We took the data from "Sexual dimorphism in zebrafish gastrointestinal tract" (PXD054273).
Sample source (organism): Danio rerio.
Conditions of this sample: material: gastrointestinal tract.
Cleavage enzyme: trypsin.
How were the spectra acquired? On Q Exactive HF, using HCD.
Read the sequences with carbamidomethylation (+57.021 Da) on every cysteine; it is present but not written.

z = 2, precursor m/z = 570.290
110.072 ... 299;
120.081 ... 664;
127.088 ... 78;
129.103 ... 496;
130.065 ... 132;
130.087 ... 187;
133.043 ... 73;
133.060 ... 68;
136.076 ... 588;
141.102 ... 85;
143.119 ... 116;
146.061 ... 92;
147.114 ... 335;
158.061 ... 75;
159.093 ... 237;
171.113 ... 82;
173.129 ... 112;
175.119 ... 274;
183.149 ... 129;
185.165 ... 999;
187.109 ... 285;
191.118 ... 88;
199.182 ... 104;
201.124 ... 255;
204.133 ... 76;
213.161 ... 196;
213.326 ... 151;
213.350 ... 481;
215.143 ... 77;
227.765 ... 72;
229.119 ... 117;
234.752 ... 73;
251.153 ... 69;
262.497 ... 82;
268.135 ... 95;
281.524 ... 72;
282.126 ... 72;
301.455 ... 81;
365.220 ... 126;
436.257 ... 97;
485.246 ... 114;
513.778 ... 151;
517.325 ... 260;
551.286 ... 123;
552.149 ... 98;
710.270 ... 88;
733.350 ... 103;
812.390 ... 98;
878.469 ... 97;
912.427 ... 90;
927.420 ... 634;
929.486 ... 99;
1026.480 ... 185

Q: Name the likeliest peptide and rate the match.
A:
  IVDNFDAFAK: 99%

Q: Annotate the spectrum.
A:
  120.081 F immonium
  129.103 y1-H2O+
  130.087 y1-NH3+
  147.114 y1+
  185.165 a2+
  201.124 y2-NH3+
  213.161 b2+
  365.220 y3+
  436.257 y4+
  551.286 y5+
  812.390 y7+
  927.420 y8+
  1026.480 y9+

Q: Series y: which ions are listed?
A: y1, y3, y4, y5, y7, y8 and y9.

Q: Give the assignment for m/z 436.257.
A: m/z 436.257 = y4+; the last 4 residues (AFAK), charge 1+.

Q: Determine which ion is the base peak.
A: m/z 185.165 is due to a2+, that is, the first 2 residues (IV), charge 1+, minus CO.

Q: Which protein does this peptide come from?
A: Collagen alpha-1(XII) chain (col12a1a, A0AB32TBL0), residues 2483 to 2492.